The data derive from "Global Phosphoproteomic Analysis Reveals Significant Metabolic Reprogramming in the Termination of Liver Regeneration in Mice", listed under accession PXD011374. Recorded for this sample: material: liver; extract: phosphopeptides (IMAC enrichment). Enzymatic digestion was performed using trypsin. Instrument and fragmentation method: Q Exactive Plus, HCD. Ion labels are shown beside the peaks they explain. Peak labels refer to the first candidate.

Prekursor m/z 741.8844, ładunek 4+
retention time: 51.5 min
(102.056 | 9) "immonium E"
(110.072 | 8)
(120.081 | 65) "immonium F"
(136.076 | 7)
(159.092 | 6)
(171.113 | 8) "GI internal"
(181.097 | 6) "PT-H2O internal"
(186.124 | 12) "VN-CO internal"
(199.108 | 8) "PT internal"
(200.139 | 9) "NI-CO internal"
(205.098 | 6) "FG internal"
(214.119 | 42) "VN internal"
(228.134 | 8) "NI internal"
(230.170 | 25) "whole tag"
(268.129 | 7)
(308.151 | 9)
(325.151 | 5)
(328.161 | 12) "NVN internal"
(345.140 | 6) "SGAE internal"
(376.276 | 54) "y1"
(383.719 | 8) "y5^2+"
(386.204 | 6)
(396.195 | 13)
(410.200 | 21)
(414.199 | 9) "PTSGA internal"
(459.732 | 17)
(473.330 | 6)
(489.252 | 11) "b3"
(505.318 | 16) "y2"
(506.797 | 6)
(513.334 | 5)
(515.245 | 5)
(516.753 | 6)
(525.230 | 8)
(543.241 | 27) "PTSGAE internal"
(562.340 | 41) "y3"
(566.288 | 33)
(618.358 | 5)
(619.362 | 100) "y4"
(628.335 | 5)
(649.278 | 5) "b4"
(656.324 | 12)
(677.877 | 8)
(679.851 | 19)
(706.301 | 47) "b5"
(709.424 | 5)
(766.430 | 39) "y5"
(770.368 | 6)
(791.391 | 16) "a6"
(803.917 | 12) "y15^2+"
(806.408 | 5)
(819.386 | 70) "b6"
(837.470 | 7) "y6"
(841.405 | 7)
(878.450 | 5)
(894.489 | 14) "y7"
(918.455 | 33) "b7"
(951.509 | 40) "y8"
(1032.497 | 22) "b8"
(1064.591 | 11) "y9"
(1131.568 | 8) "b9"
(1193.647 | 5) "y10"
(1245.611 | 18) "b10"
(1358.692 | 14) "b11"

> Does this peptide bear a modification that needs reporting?
Yes. On the peptide: a TMT 6/10/11-plex tag on the N-terminus, carbamidomethylation on C4 and a TMT 6/10/11-plex tag on K26.

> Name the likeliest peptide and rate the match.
{"[TMT6plex]-GSDC[Carbamidomethyl]GIVNVNIPTSGAEIGGAFGGEK[TMT6plex]": 0.99}

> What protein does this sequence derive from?
Alpha-aminoadipic semialdehyde dehydrogenase (Aldh7a1, Q9DBF1), residues 475 to 500.